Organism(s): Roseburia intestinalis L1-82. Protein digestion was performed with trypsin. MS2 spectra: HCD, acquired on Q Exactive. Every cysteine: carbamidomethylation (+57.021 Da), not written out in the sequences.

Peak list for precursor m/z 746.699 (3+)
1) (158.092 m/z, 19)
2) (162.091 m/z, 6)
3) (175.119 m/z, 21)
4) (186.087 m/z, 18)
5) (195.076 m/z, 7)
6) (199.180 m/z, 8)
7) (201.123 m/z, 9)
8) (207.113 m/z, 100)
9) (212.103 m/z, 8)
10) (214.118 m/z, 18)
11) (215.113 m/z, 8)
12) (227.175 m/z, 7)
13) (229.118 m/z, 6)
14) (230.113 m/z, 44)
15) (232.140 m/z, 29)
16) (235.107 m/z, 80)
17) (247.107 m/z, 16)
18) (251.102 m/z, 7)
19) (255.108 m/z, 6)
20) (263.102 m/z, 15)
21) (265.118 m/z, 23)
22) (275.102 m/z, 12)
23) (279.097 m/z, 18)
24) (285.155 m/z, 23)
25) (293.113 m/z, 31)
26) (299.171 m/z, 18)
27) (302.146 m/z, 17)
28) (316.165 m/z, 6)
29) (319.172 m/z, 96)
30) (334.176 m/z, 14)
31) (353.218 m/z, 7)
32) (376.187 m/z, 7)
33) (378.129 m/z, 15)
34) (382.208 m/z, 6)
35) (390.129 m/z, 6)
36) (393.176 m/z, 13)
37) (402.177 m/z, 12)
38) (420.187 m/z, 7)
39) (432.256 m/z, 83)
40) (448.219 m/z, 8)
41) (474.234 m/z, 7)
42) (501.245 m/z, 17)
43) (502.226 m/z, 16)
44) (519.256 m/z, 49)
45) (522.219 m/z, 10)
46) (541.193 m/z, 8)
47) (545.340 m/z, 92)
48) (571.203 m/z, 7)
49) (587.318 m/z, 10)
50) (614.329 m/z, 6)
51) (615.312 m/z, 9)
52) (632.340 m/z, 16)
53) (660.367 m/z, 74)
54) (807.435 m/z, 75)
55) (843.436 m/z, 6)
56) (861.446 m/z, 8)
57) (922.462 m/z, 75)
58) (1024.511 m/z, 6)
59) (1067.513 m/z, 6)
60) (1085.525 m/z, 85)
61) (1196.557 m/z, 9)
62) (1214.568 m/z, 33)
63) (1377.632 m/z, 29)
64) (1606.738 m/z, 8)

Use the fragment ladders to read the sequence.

Precursor m/z = 746.699, charge = 3+, neutral mass = 2237.075 Da.

y series, read from the C-terminus, starting from water plus a proton (19.018):
y1 175.119: +156.101 = R
y2 232.140: +57.021 = G
y3 319.172: +87.032 = S
y4 432.256: +113.084 = L/I
y5 545.340: +113.084 = L/I
y6 660.367: +115.027 = D
y7 807.435: +147.068 = F
y8 922.462: +115.027 = D
y9 1085.525: +163.063 = Y
y10 1214.568: +129.043 = E
y11 1377.632: +163.064 = Y
y13 1606.738: +229.106 = possibly Q + T (order not shown)
Last y -> MH+ (whole peptide): 631.34 = a gap of unknown composition

Series: b; read from: N-terminus; start: a proton (1.007):
b2 235.107: +234.100 = possibly A + Y, or F + S, or H + P (order not shown)
b3 334.176: +99.069 = V
b4 448.219: +114.043 = N
b5 519.256: +71.037 = A
b6 632.340: +113.084 = L/I
b8 861.446: +229.106 = possibly Q + T (order not shown)
b9 1024.511: +163.065 = Y

That gives (234.100 Da)VNAL(229.106 Da)YEYDFDLLSGR; these steps do not settle the rest. L stands for leucine or isoleucine, which have the same mass.

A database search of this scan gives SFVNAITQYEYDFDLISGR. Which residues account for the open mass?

Gap 234.100 -> SF (234.100)
Gap 229.106 -> TQ (229.106)
Total: 2237.064 Da calculated, 2237.075 Da from the precursor.

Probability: 99%
Fragment ions:
ion	m/z
y1	175.119
y2	232.140
y3	319.172
y4	432.256
y5	545.340
y6	660.367
y7	807.435
y8	922.462
y9	1085.525
y10	1214.568
y11	1377.632
y13	1606.738
b2	235.107
b3	334.176
b4	448.219
b5	519.256
b6	632.340
b8	861.446
b9	1024.511
y1-NH3	158.092
y2-NH3	215.113
y3-NH3	302.146
y9-H2O	1067.513
y10-H2O	1196.557
b3-H2O	316.165
b5-H2O	501.245
b5-NH3	502.226
b6-H2O	614.329
b6-NH3	615.312
b8-H2O	843.436
a2	207.113
int NA	186.087
int LI-CO	199.180
int IS	201.123
int TQ-H2O	212.103
int VN	214.118
int LI	227.175
int DL	229.118
int TQ	230.113
int YD-CO	251.102
int DF	263.102
int YE-CO	265.118
int YE-H2O	275.102
int YD	279.097
int VNA	285.155
int YE	293.113
int NAI	299.171
int FDL	376.187
int DFD	378.129
int TQY	393.176
int TQYE	522.219
int YDFD	541.193
int YEYD	571.203